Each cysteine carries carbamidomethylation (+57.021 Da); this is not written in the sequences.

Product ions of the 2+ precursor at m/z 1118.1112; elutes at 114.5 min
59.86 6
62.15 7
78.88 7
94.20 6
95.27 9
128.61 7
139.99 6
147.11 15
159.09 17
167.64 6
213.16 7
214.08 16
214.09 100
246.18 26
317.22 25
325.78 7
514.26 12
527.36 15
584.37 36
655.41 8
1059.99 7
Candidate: VIWDQGILTGQNPASAGPLAVK [very likely, 90%]
Mods: none | Formula: C101H163N27O30 | Theoretical neutral mass: 2234.2059 Da | Precursor mass error: +0.9 ppm | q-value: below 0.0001 | Protein's organism: Cryptococcus neoformans | Residues the ladder does not order: V1-I2, W3-D4, Q5-S15, P18-L19
Explained peaks:
y1: 147.11
y2: 246.18
y3: 317.22
y5: 527.36
y6: 584.37
y7: 655.41
b2: 213.16
b4: 514.26
imm W: 159.09

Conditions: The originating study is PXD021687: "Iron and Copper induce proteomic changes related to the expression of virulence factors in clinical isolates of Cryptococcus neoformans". The sample is from Cryptococcus neoformans VNI. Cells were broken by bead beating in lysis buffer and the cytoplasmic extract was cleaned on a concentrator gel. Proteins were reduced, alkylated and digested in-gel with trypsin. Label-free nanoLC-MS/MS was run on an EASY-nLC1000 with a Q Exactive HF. The sample: strain: clinical isolate 2807 (VNI); material: cytoplasmic protein extract of yeast cells; medium: minimal medium. Peptides were generated by digestion with trypsin. The mass spectrometer was Q Exactive HF.